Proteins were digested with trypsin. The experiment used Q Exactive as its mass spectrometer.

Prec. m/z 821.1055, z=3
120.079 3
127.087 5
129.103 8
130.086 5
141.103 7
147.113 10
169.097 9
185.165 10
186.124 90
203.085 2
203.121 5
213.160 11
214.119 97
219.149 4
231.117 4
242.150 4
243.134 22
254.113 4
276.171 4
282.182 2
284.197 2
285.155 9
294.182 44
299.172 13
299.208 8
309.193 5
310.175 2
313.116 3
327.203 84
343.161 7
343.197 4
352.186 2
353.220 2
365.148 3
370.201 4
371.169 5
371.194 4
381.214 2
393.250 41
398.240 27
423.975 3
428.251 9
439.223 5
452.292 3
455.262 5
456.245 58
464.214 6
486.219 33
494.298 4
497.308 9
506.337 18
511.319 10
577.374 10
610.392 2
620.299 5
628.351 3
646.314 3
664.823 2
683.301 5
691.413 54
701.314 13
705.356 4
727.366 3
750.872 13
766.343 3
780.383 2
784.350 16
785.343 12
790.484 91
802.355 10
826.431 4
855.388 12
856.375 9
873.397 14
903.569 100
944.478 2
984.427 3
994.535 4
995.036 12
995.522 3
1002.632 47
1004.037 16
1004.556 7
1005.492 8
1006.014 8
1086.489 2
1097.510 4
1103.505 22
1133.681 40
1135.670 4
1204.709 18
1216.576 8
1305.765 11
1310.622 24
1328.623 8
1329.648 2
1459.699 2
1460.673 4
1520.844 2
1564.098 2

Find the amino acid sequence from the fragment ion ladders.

A precursor at m/z 821.1055 with charge 3+ means a neutral mass of 2460.295 Da.

For the y series, read from the C-terminus and start from water plus a proton (19.018):
y1 147.113: +128.095 = K
y2 294.182: +147.069 = F
y3 393.250: +99.068 = V
y4 506.337: +113.087 = L/I
y5 577.374: +71.037 = A
y6 691.413: +114.039 = N
y7 790.484: +99.071 = V
y8 903.569: +113.085 = L/I
y9 1002.632: +99.063 = V
y10 1133.681: +131.049 = M
y11 1204.709: +71.028 = A
y12 1305.765: +101.056 = T
y14 1520.844: +215.079 = a gap consistent with N + T, or Q + S
Beyond the last y ion, up to the whole peptide (MH+): 940.46 = residues not identified by this step

b-ion ladder, read starting at the N-terminus, from a single proton (1.007):
b2 214.119: +213.112 = a gap consistent with G + R, or N + V
b3 327.203: +113.084 = L/I
b4 456.245: +129.042 = a mass that would fit E
b(n) 727.366: +271.121 = a gap consistent with D + R
b(n) 826.431: +99.065 = V
b(n) 1328.623: +502.192 = residues not identified by this step

From b 826.431, y 1520.844 and the neutral mass: 115.03 = D

From these steps alone: {213.112}L{129.042}{271.121}VD{215.079}TAMVLVNALVFK. L = Leu or Ile.

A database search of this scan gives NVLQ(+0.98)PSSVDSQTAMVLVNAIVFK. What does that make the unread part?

The gap of 213.112 is NV, calculated 213.111.
The gap of 129.042 is Q(+0.98), calculated 129.043.
The gap of 271.121 is PSS, calculated 271.117.
The gap of 215.079 is SQ, calculated 215.091.
Peptide mass: 2460.293 Da (calculated).

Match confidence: very likely, 95%
Ions assigned: 147.113 is y1; 294.182 is y2; 393.250 is y3; 506.337 is y4; 577.374 is y5; 691.413 is y6; 790.484 is y7; 903.569 is y8; 452.292 is y8++; 1002.632 is y9; 1133.681 is y10; 1204.709 is y11; 1305.765 is y12; 1520.844 is y14; 214.119 is b2; 327.203 is b3; 456.245 is b4; 727.366 is b7; 826.431 is b8; 1328.623 is b13; 129.103 is y1-H2O; 130.086 is y1-NH3; 276.171 is y2-H2O; 994.535 is y19-H2O++; 995.036 is y19-NH3++; 309.193 is b3-H2O; 310.175 is b3-NH3; 439.223 is b4-NH3; 1310.622 is b13-H2O; 186.124 is a2; 299.208 is a3; 428.251 is a4; 185.165 is int. VL-CO; 203.085 is int. AM; 203.121 is int. MV-CO; 213.160 is int. VL; 231.117 is int. MV; 243.134 is int. LQ(+0.98); 284.197 is int. AIV; 285.155 is int. VNA; 299.172 is int. NAI; 371.194 is int. PSSV; 398.240 is int. LVNA; 486.219 is int. PSSVD; 120.079 is imm. F